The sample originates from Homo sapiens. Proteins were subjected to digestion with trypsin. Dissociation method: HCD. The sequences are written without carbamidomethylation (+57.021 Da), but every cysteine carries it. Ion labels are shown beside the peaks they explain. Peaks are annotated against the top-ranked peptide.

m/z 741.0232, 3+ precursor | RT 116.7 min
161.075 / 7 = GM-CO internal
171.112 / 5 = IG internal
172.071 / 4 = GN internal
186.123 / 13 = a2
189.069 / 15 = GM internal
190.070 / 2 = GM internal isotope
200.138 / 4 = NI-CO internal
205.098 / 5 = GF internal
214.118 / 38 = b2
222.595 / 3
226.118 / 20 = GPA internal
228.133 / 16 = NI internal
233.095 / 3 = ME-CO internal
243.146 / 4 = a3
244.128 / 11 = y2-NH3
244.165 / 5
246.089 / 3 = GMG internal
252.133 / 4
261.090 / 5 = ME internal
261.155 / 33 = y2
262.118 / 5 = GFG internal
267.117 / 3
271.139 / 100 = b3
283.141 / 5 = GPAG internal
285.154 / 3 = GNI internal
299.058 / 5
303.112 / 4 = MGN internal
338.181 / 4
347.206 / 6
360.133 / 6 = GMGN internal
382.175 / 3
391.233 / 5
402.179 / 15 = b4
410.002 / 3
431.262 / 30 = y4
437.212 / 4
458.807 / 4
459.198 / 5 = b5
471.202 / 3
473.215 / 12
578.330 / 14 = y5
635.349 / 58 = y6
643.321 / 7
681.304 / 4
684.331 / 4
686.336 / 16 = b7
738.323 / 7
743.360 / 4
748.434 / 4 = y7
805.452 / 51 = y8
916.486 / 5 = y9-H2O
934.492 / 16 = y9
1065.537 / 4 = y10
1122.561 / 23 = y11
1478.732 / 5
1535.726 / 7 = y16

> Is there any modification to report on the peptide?
Yes, the peptide carries carbamylation on the N-terminus.

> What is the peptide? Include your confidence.
(carb)-GIGMGNIGPAGMGMEGIGFGINK (0.99)

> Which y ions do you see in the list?
y2, y4, y5, y6, y7, y8, y9, y10, y11 and y16.